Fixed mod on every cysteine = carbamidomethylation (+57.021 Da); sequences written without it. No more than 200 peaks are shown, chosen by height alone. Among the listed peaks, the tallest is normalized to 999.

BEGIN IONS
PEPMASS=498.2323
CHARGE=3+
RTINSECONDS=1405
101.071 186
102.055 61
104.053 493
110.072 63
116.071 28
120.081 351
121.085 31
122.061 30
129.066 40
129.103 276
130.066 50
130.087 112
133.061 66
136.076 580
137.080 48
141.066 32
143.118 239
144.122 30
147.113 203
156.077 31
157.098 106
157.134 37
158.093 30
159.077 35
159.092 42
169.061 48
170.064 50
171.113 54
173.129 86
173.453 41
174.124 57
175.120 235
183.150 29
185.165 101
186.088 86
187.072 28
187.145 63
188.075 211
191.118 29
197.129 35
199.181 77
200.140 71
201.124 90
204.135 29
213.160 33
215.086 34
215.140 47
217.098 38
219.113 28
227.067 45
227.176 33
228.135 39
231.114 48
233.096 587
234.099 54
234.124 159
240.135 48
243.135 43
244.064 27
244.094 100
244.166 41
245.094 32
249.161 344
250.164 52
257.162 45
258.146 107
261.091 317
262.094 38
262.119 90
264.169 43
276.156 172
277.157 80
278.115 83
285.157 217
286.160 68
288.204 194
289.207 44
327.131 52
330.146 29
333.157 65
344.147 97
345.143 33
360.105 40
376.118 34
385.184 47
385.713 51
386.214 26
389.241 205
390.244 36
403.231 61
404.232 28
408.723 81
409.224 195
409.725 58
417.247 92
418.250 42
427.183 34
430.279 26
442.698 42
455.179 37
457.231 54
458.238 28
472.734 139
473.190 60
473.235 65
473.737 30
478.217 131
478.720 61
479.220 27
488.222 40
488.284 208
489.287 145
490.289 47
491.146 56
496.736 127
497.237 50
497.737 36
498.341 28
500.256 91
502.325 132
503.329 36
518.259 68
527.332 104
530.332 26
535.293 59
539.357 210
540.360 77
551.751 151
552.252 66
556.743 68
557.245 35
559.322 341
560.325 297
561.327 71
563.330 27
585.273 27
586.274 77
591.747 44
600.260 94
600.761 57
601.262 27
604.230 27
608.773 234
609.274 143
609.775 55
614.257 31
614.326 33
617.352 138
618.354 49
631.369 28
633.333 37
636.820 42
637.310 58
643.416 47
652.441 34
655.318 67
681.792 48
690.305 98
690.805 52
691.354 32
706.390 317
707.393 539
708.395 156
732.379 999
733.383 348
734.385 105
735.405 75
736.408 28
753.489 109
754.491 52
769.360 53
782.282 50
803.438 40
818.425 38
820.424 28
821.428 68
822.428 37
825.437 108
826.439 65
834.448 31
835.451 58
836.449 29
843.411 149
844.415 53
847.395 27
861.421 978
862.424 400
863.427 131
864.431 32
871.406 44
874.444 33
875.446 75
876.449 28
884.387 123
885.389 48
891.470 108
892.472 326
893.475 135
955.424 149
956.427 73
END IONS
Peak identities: immonium Y 136.076, immonium F 120.081, a2 249.161, y1 175.120, y10 2+ 608.773, y9 2+ 551.751, y8 955.424, y10 2+ isotope 609.274, y8 2+ 478.217, y7 884.387, y11 2+ 690.305, int DVE 344.147, y10-NH3 2+ 600.260, y8 isotope 956.427, y4 518.259, y5 655.318, y9 2+ isotope 552.252, int NFA 333.157, immonium H 110.072, immonium E 102.055, y3 403.231, y8 2+ isotope 478.720, y5-H2O 637.310, y10-NH3 2+ isotope 600.761, y10 2+ 2nd isotope 609.775, y6 769.360, y11 2+ isotope 690.805, a2 isotope 250.164, immonium Y isotope 137.080, y11-NH3 2+ 681.792, y7 isotope 885.389, y6 2+ 385.184, y7 2+ 442.698, b8 2+ 488.222, immonium F isotope 121.085, y1-NH3 158.093, y3 isotope 404.232, y10-NH3 2+ 2nd isotope 601.262, y8 2+ 2nd isotope 479.220
ID: LYNFADNHDVER [confident, 99%]
Modified residues: none
Chemical formula: C65H93N19O22
Backbone bonds with an ion: 10 of 11
Stretches of unproven order: V10-E11

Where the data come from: Conditions of this sample: organism: mouse cecal microbiota; treatment: 100% U-13C glucose labelling; medium: deoxygenated M9 medium with 0.3 g/L sodium thioglycolate; setting: anaerobic incubation. Digestion enzyme: trypsin. Fragmentation by HCD; spectra measured on Orbitrap Fusion Lumos.